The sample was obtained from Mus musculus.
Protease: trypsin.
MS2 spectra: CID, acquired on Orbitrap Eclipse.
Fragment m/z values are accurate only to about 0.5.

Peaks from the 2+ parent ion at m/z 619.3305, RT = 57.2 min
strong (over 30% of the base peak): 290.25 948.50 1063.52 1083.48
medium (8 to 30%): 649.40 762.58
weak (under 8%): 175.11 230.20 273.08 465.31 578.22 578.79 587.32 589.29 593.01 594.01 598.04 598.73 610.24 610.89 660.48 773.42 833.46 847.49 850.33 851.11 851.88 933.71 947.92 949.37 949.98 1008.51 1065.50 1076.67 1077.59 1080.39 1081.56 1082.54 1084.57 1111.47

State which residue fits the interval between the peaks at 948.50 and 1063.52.
The observed gap, 115.02, agrees with the residue mass of aspartate (D), 115.03.

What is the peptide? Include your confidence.
(tmtpro)-C(cam)LALADDR
Confidence in the match: confident

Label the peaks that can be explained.
175.11: y1, 290.25: y2, 589.29: y5, 773.42: y7, 465.31: b1, 578.22: b2, 649.40: b3, 762.58: b4, 833.46: b5, 948.50: b6, 1063.52: b7, 273.08: y2-NH3, 610.24: prec-H2O++, 949.37: b6 M+1

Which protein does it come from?
Core histone macro-H2A.1 (Macroh2a1, Q9QZQ8), residues 294 to 301.

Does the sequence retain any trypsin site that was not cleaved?
There are none.

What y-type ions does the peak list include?
y1, y2, y5 and y7.

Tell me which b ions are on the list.
b1, b2, b3, b4, b5, b6 and b7.